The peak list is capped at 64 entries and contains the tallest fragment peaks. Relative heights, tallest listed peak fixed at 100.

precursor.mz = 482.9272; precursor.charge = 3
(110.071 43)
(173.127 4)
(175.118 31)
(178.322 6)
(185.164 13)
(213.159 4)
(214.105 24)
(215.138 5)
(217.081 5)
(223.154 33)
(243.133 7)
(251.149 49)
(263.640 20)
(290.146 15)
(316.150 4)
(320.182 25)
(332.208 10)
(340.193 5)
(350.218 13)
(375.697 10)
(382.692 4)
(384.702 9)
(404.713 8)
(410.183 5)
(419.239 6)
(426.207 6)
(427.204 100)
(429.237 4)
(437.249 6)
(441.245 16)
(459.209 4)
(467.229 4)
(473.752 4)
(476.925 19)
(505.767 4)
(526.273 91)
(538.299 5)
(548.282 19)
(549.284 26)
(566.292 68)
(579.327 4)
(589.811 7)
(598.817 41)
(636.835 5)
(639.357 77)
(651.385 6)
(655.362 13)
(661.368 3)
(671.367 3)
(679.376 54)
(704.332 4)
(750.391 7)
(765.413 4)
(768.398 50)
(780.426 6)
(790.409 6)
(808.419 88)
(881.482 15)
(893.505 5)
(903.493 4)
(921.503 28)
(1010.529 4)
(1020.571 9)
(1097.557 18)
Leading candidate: HLVSELELVHDR (very strong, 99%)
Calculated mass: 1445.7627 Da
Bond coverage: 11 of 11
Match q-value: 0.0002
Order not shown by the fragments: none
Explained peaks:
110.071: H immonium
175.118: y1
185.164: internal LV-CO
213.159: internal LV
214.105: y3++
215.138: internal EL-CO
217.081: internal SE
223.154: a2
243.133: internal EL
251.149: b2
263.640: y4++
290.146: y2
316.150: internal VSE
320.182: y5++
332.208: b3-H2O
340.193: b6++
350.218: b3
375.697: y6-H2O++
384.702: y6++
404.713: b7++
419.239: b4-H2O
427.204: y3
429.237: internal LVSE
437.249: b4
441.245: y7++
459.209: internal SELE
476.925: precursor-H2O+++
505.767: y8++
526.273: y4
538.299: a5
548.282: b5-H2O
549.284: y9++
566.292: b5
589.811: y10-H2O++
598.817: y10++
636.835: b11++
639.357: y5
651.385: a6
655.362: y11++
661.368: b6-H2O
679.376: b6
750.391: y6-H2O
768.398: y6
780.426: a7
790.409: b7-H2O
808.419: b7
881.482: y7
893.505: a8
903.493: b8-H2O
921.503: b8
1010.529: y8
1020.571: b9
1097.557: y9

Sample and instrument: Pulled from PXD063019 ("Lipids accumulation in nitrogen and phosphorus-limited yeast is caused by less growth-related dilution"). Species listed for the study: Yarrowia lipolytica and Rhodotorula toruloides. Experimental condition: strain: IFO0880; material: cells; method: label-free data-dependent acquisition, Orbitrap Fusion Lumos. The enzyme used for digestion was trypsin. The technique used to fragment the peptides was HCD.